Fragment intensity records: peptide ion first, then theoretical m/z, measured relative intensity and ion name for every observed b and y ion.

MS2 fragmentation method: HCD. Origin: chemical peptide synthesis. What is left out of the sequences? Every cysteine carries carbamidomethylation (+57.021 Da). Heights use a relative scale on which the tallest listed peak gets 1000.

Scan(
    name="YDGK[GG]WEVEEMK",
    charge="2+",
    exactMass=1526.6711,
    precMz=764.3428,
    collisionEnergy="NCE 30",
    moz=[147.113,278.153,279.098,336.119,407.196,536.238,561.249,578.257,596.787,625.298,635.307,682.811,764.349,893.379,950.429,992.447,1121.490,1192.567,1249.588,1364.615],
    relInt=[150,320,130,40,120,230,20,190,140,200,270,70,860,60,1000,70,30,50,160,60],
    ann=["y1","y2","b2","b3","y3","y4","b8^2","b4","y8^2","y9^2","y5","y10^2","y6","b6","y7","b7","b8","y8","y9","y10"]
)

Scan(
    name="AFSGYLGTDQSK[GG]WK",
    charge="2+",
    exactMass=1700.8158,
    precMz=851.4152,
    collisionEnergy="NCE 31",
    moz=[147.113,219.113,306.145,333.192,363.166,526.230,575.330,588.804,639.314,662.362,742.362,790.421,905.448,1006.495,1063.517,1176.601,1339.664,1396.686,1483.718],
    relInt=[90,210,50,90,50,130,100,50,70,110,50,190,140,200,1000,470,70,50,110],
    ann=["y1","b2","b3","y2","b4","b5","y3","y9^2","b6","y4","y12^2","y5","y6","y7","y8","y9","y10","y11","y12"]
)

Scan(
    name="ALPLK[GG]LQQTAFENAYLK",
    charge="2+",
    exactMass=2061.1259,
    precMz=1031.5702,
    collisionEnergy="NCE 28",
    moz=[147.113,185.128,260.197,282.181,395.265,423.260,494.297,608.340,637.403,737.383,750.487,820.444,834.441,878.546,884.451,890.983,939.510,955.488,996.052,1006.604,1056.536,1107.652,1178.689,1184.595,1312.653,1325.758,1425.737,1667.875,1878.012],
    relInt=[20,20,50,50,20,60,30,60,70,50,60,20,100,30,60,10,1000,90,20,30,120,20,20,110,160,10,190,30,10],
    ann=["y1","b2","y2","b3","b4","y3","y4","y5","b5","y6","b6","b14^2","y13^2","b7","y7","y14^2","y15^2","y8","y16^2","b8","y9","b9","b10","y10","y11","b11","y12","y13","y15"]
)